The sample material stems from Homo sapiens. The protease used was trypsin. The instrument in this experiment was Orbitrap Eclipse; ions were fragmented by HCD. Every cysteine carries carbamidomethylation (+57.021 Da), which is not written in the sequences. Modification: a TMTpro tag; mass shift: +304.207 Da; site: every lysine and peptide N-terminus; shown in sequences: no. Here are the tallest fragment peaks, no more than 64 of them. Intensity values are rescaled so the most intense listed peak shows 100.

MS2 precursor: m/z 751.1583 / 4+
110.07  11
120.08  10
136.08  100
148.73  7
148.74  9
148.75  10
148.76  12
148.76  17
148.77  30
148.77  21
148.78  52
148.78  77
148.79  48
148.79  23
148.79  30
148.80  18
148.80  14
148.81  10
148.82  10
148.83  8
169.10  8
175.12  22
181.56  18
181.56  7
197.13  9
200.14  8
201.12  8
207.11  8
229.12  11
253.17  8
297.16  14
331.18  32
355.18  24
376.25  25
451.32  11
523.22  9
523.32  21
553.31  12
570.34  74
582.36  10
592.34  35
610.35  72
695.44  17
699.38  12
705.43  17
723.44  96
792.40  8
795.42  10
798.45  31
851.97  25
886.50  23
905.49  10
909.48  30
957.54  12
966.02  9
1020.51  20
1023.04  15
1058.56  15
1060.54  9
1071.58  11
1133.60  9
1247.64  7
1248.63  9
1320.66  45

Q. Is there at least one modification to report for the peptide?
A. No.

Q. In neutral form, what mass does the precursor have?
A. 3000.604 Da = 4 × (m/z − 1.00728).

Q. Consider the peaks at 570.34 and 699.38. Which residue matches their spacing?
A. The residue mass of glutamate (E) is 129.04, which matches the gap of 129.04.

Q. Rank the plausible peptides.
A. AFSLYANIDILRPYFDVEPAQVR (confidence 99%)

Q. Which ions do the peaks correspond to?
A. 175.12 y1, 570.34 y5, 699.38 y6, 798.45 y7, 1060.54 y9, 1320.66 y11, 795.42 y13²⁺, 851.97 y14²⁺, 909.48 y15²⁺, 966.02 y16²⁺, 1023.04 y17²⁺, 1058.56 y18²⁺, 376.25 b1, 523.32 b2, 610.35 b3, 723.44 b4, 886.50 b5, 957.54 b6, 1071.58 b7, 553.31 y5-NH3, 592.34 b3-H2O, 705.43 b4-H2O, 582.36 a3, 695.44 a4, 169.10 int(PA), 201.12 int(SL), 229.12 int(ID), 297.16 int(PAQ), 523.22 int(PYFD), 120.08 immonium F, 136.08 immonium Y

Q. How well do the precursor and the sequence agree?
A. The m/z calculates to 751.1581, so the error is +0.2 ppm.

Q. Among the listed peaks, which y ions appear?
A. y1, y5, y6, y7, y9, y11, y13, y14, y15, y16, y17 and y18.

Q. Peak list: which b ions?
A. b1, b2, b3, b4, b5, b6 and b7.